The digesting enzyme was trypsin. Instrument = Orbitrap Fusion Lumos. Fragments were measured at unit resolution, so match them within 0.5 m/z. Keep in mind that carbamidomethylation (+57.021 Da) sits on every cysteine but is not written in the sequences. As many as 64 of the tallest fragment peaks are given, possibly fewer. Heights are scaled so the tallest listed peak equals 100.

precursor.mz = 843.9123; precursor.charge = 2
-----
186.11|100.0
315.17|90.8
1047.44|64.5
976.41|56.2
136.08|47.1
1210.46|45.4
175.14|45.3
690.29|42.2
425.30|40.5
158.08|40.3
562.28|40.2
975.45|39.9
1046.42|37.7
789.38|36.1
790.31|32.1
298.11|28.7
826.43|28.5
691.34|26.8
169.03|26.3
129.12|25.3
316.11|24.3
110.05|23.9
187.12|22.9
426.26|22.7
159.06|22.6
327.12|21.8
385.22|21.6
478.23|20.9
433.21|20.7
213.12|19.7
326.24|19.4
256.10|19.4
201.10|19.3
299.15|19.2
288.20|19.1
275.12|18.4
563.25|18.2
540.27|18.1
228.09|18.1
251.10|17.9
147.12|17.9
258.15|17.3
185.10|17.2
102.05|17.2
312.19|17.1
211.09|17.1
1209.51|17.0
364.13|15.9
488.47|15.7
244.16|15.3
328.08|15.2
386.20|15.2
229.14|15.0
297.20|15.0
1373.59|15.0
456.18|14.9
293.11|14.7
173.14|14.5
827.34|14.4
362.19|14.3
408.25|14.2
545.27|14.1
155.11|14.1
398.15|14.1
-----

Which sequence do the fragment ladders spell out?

With a charge of 2+, the precursor at m/z 843.9123 amounts to 1685.810 Da as a neutral molecule.

Starting from water plus a proton (19.018), the y series reads from the C-terminus:
y1 175.14: +156.12 = R
y2 288.20: +113.06 = L/I
y3 425.30: +137.10 = H
y4 562.28: +136.98 = H
y5 690.29: +128.01 = K/Q
y6 789.38: +99.09 = V
y7 975.45: +186.07 = W
y8 1046.42: +70.97 = A
y9 1209.51: +163.09 = Y
MH+ minus the last y ion: 477.31 = a gap that this step does not resolve

b ladder as read from the N-terminus, with a proton (1.007) as the base:
b2 186.11: +185.10 = a gap consistent with A + N, or G + K/Q
b3 315.17: +129.06 = E
b4 478.23: +163.06 = Y

These singly charged ions give only part of the sequence: <gap 185.10>EYYAWV(K/Q)HHLR. L = Leu or Ile.

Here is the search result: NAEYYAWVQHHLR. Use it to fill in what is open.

The gap of 185.10 is NA, calculated 185.080.
Whole peptide: calculated 1685.806 Da, measured 1685.810.

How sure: 0.99
Ion assignments: 186.11 b2, 315.17 b3, 136.08 Y immonium, 175.14 y1, 690.29 y5, 425.30 y3, 158.08 a2, 562.28 y4, 975.45 y7, 1046.42 y8, 789.38 y6, 298.11 b3-NH3, 169.03 b2-NH3, 110.05 H immonium, 478.23 b4, 288.20 y2, 563.25 y4 13C, 1209.51 y9, 488.47 y7 2+, 297.20 b3-H2O, 408.25 y3-NH3, 545.27 y4-NH3